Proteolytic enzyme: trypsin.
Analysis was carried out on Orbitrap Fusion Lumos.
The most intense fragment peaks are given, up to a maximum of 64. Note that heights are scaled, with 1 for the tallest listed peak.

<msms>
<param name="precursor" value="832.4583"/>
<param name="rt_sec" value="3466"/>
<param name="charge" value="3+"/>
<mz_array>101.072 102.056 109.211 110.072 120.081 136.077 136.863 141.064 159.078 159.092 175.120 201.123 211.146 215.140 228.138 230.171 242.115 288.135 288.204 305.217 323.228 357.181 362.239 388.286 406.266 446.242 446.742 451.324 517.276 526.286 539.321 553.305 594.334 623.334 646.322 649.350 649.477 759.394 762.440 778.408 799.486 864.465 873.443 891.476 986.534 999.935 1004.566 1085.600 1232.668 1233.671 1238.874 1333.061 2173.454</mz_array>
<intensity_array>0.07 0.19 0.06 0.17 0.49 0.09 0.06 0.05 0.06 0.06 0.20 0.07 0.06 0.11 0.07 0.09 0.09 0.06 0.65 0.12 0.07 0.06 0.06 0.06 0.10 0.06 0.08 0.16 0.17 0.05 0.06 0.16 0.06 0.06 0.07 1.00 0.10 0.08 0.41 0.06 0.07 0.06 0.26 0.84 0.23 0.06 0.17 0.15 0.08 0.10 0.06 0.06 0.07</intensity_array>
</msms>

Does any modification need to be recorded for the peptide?
Yes, record a TMTpro tag on the N-terminus.

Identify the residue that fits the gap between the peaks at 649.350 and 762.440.
A gap of 113.090 fits leucine or isoleucine (L/I), residue mass 113.084.

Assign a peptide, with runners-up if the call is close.
#1 [TMTpro]-TAGDIELTGTFVINLEGGDIR - 0.90

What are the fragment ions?
* 175.12 = y1 +R
* 288.20 = y2 +I
* 517.28 = y5 +GGD
* 646.32 = y6 +E
* 759.39 = y7 +L
* 873.44 = y8 +N
* 986.53 = y9 +I
* 1085.60 = y10 +V
* 1232.67 = y11 +F
* 406.27 = b1 +[TMTpro]-T
* 649.35 = b4 +AGD
* 762.44 = b5 +I
* 891.48 = b6 +E
* 1004.57 = b7 +L
* 159.08 = internal TG
* 215.14 = internal LT
* 228.14 = internal IN
* 357.18 = internal NLE
* 102.06 = E immonium
* 120.08 = F immonium
* 305.22 = whole tag
* 1233.67 = y11 iso1